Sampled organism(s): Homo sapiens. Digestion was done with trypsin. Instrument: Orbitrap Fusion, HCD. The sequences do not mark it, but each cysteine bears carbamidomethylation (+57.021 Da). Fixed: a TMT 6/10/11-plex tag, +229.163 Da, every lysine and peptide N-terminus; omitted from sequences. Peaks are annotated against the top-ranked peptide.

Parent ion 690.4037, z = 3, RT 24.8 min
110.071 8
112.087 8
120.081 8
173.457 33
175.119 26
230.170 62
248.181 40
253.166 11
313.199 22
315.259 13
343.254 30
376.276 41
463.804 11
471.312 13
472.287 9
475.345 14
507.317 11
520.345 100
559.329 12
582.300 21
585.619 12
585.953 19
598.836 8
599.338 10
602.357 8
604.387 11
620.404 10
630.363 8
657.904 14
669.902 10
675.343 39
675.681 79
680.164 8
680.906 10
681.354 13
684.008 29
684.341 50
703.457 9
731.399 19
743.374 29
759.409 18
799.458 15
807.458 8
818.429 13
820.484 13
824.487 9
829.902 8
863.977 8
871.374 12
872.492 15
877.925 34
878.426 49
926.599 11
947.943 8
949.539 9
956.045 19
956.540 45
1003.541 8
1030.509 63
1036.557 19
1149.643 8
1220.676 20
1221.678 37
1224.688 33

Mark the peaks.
{"y1 +R": 175.119, "y4 +PLS": 472.287, "y6 +PK": 926.599, "y6++": 463.804, "y7++ +L": 520.345, "y10++ +SPD": 669.902, "y13++ +QME": 863.977, "b1 +L": 343.254, "b2 +Q": 471.312, "b3 +M": 602.357, "b4 +E": 731.399, "b5 +S": 818.429, "b7 +PD": 1030.509, "b10++ +LPK": 799.458, "a1": 315.259, "imm(R-NH3)": 112.087, "intact tag": 230.170}

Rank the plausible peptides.
LQMESPDLPKPLSR, probability 90%

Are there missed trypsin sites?
Missed sites: 0.

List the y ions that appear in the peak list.
y1, y4, y6, y7, y10 and y13.